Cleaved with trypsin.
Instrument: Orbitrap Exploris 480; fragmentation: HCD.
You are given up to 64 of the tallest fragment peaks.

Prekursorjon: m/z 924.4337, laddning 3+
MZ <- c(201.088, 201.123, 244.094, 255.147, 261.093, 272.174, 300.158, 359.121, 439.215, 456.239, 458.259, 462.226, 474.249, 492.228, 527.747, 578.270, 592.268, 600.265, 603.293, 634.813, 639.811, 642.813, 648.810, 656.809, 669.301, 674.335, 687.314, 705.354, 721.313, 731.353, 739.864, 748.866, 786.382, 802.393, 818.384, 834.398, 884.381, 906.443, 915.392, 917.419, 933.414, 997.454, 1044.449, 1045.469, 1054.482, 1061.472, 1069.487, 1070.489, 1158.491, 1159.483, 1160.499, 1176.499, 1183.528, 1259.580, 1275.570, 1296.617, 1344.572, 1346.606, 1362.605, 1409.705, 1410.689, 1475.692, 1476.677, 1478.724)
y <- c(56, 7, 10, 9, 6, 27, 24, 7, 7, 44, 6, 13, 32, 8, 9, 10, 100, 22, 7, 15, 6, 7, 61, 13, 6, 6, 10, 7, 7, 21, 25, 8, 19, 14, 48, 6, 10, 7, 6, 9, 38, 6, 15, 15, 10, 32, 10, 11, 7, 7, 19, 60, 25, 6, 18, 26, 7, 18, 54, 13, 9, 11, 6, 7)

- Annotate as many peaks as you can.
  y2: 272.174
y3: 474.249
y4: 603.293
y5: 674.335
y6: 731.353
y7: 818.384
y8: 933.414
y9: 1061.472
y10: 1176.499
y11: 1275.570
y12: 1362.605
y13: 1475.692
b2: 201.088
b3: 300.158
b6: 687.314
b7: 786.382
b8²⁺: 462.226
b9: 1054.482
b9²⁺: 527.747
b10: 1183.528
b10²⁺: 592.268
b11: 1296.617
b11²⁺: 648.810
b12: 1409.705
b12²⁺: 705.354
b13²⁺: 748.866
y2-NH3: 255.147
y3-H2O: 456.239
y9-NH3: 1044.449
y10-H2O: 1158.491
y10-NH3: 1159.483
b6-H2O: 669.301
b11-H2O²⁺: 639.811
b13-H2O: 1478.724
b13-H2O²⁺: 739.864
int(IS): 201.123
int(DQ): 244.094
int(ME): 261.093
int(DQD): 359.121

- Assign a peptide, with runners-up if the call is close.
  * AEVYSHVHMELISVDQDSGAEW[+15.9949]PR, probability 99%

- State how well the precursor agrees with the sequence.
  By calculation the m/z is 924.4292, which means an error of +4.9 ppm.

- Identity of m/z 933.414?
  Identity of m/z 933.414: y8 - the last 8 residues (DSGAEWPR), charge 1+.

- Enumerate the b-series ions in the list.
  b2, b3, b6, b7, b8, b9, b10, b11, b12 and b13.

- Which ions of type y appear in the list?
  y2, y3, y4, y5, y6, y7, y8, y9, y10, y11, y12 and y13.